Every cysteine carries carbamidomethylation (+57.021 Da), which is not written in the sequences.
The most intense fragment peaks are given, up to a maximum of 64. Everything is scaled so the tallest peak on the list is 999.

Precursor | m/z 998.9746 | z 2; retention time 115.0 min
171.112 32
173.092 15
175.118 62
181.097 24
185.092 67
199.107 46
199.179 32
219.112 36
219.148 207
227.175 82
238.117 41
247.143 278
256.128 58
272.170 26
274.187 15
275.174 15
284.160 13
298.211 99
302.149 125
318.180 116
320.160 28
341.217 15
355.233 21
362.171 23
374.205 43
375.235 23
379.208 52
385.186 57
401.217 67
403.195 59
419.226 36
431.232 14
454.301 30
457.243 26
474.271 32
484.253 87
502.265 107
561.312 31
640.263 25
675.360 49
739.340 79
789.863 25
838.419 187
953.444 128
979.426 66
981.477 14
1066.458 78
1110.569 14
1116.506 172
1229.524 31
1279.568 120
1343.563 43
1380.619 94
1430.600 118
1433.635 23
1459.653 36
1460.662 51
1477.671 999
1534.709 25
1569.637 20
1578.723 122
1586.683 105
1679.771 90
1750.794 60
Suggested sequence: VFATTPTYYDYNWTVR - 0.99
PTMs: none | Elemental formula: C95H129N21O27 | Mass error: -1.0 ppm | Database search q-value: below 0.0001 | Protein match: Solute-binding protein family 3/N-terminal domain-containing protein (PA3313, Q9HYT1) | Position in protein: 261-276
Annotation:
171.11,TP-28 internal
173.09,AT internal
175.12,y_1
181.10,TP-18 internal
199.11,TP internal
219.11,FA internal
219.15,a_2
247.14,b_2
274.19,y_2
302.15,FAT-18 internal
318.18,b_3
320.16,FAT internal
362.17,PTY internal
375.24,y_3
401.22,b_4-18
419.23,b_4
502.27,b_5-18
561.31,y_4
640.26,PTYYD internal
675.36,y_5
739.34,y_11(2+)
789.86,y_12(2+)
838.42,y_6
953.44,y_7
1116.51,y_8
1279.57,y_9
1380.62,y_10
1459.65,y_11-18
1460.66,y_11-18 isotope
1477.67,y_11
1578.72,y_12
1679.77,y_13
1750.79,y_14

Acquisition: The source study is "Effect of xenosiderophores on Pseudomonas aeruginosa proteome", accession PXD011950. Species of origin: Pseudomonas aeruginosa PAO1. The sample: strain: PAO1; material: cell lysate; medium: iron-starvation medium. The proteins were cleaved with trypsin. Instrument used: Q Exactive.